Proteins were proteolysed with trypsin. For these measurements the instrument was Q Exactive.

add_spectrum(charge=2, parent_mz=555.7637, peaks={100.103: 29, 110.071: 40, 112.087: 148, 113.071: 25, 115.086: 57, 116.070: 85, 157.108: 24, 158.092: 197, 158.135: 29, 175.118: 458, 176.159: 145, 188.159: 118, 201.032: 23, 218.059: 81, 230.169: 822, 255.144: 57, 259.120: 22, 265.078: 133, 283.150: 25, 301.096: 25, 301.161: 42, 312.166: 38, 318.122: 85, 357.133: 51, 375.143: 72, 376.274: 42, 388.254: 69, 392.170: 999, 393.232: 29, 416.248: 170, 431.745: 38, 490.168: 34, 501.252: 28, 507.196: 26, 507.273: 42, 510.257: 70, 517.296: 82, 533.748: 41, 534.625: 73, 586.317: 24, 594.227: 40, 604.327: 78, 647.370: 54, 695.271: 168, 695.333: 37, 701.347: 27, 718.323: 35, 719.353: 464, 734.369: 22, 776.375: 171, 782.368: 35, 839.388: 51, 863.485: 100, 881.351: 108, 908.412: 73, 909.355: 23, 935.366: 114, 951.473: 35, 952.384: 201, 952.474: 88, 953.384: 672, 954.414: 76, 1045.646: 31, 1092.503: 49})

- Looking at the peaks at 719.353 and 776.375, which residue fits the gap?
  The gap equals 57.022 and corresponds to glycine (G), which has a residue mass of 57.021.

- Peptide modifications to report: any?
  Yes. The peptide carries the following: a TMT 6/10/11-plex tag on the N-terminus and carbamidomethylation on C6.

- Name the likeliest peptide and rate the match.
  - [TMT6plex]-WTSDGC[Carbamidomethyl]R: 99%

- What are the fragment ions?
  112.087 imm(R-NH3), 157.108 y1-H2O+, 158.092 y1-NH3+, 175.118 y1+, 218.059 internal GC[Carbamidomethyl], 230.169 cleaved tag, 318.122 y2-NH3+, 375.143 y3-NH3+, 388.254 a1+, 392.170 y3+, 416.248 b1+, 490.168 y4-NH3+, 507.196 y4+, 517.296 b2+, 586.317 b3-H2O+, 594.227 y5+, 604.327 b3+, 695.271 y6+, 701.347 b4-H2O+, 719.353 b4+, 776.375 b5+

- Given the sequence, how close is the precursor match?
  The expected m/z is 555.7636, making the error +0.1 ppm.